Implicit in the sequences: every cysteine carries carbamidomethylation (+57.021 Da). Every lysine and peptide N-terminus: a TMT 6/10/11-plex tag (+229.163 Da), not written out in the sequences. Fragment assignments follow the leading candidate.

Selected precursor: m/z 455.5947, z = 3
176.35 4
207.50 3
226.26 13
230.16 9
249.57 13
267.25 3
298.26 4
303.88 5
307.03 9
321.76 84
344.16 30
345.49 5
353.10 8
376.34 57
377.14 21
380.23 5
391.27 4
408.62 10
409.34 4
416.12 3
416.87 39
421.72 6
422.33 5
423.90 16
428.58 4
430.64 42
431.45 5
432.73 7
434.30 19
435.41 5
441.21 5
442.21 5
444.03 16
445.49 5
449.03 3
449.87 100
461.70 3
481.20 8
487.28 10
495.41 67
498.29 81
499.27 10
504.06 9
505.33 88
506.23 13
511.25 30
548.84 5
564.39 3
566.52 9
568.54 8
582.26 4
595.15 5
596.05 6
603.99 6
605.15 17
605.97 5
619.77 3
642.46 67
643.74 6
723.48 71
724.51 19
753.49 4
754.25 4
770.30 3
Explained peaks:
y1 +K 376.34
y2 +E 505.33
y3 +H 642.46
y3^2 321.76
y5^2 +PQ 434.30
y7^2 +PG 511.25
b1 +N 344.16
b2 +P 441.21
b3 +G 498.29
b4^2 +P 298.26
b5 +Q 723.48
b6^2 +H 430.64
b7^2 +E 495.41
b3-NH3 481.20
p-H2O^3 449.87
b3 iso1 499.27
y2 iso1 506.23
b5 iso1 724.51
Sequence: NPGPQHEK (firm, 99%)
Chemical formula: C54[13C]8H99N15[15N]2O17
Precursor error: +0.6 ppm
Measured neutral mass: 1363.762 Da
Order taken from the database: none

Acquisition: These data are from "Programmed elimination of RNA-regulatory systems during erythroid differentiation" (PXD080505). The study's record names Homo sapiens and Mus musculus. Conditions of this sample: material: sorted blood reticulocytes; method: TMT multiplexed, SPS-MS3 with FAIMS; fraction: BPRP fraction 11. The peptides come from proteins digested with trypsin. Fragmentation was carried out by CID. Fragments were measured at unit resolution, so match them within 0.5 m/z.